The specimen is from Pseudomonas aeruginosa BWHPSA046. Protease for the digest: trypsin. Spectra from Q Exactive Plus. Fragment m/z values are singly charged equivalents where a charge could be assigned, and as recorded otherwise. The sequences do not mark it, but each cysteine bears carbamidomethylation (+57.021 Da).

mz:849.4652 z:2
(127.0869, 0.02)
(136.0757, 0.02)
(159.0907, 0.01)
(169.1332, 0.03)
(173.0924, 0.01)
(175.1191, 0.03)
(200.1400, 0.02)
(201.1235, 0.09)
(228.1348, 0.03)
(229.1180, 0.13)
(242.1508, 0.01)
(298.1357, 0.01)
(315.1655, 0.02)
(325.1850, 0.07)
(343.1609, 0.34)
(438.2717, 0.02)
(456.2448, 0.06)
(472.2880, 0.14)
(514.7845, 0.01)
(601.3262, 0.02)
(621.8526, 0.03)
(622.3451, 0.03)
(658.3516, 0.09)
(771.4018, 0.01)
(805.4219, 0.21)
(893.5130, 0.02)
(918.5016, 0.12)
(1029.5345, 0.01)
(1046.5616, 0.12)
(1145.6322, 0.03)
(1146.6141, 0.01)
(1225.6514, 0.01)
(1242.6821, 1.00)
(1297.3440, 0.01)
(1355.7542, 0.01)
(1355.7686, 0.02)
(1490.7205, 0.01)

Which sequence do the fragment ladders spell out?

The precursor sits at m/z 849.4652 with charge 2+, so the neutral mass is 1696.916 Da.

From the C-terminus, the y series, with water plus one proton (19.018) as its origin:
y1 175.1191: +156.1013 = R
y? 472.2880: +297.1689 = a stretch that the mass alone does not identify
y? 601.3262: +129.0382 = E
y? 658.3516: +57.0254 = G
y? 805.4219: +147.0703 = F
y? 918.5016: +113.0797 = L/I
y? 1046.5616: +128.0600 = Q
y? 1145.6322: +99.0706 = V
y? 1242.6821: +97.0499 = P
y? 1355.7686: +113.0865 = L/I
Last y -> MH+ (whole peptide): 342.15 = a stretch that the mass alone does not identify

b-ion series, N-terminus onward, starting at 1.007 (a proton):
b2 229.1180: +228.1107 = maybe D + L/I, or E + V, or M + P; order not shown
b3 343.1609: +114.0429 = N
b4 456.2448: +113.0839 = L/I
b? 893.5130: +437.2682 = a stretch that the mass alone does not identify

The steps fix (228.1107 Da)NLPVQLFGE(297.1689 Da)R, where a mass stands for residues that they leave open. Each L may be isoleucine.

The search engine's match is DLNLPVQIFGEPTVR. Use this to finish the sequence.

228.1107 = DL (calculated 228.111)
297.1689 = PTV (calculated 297.169)
Peptide mass: 1696.915 Da (calculated).

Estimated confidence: secure
Fragment annotation: 175.12 is y1, 472.29 is y4, 601.33 is y5, 658.35 is y6, 805.42 is y7, 918.50 is y8, 1046.56 is y9, 1145.63 is y10, 1242.68 is y11, 1355.77 is y12, 229.12 is b2, 343.16 is b3, 456.24 is b4, 893.51 is b8, 1029.53 is y9-NH3, 514.78 is y9-H2O++, 1225.65 is y11-NH3, 201.12 is a2, 315.17 is a3, 200.14 is internal-LN-CO, 228.13 is internal-LN, 242.15 is internal-QI, 325.19 is internal-NLP, 438.27 is internal-LNLP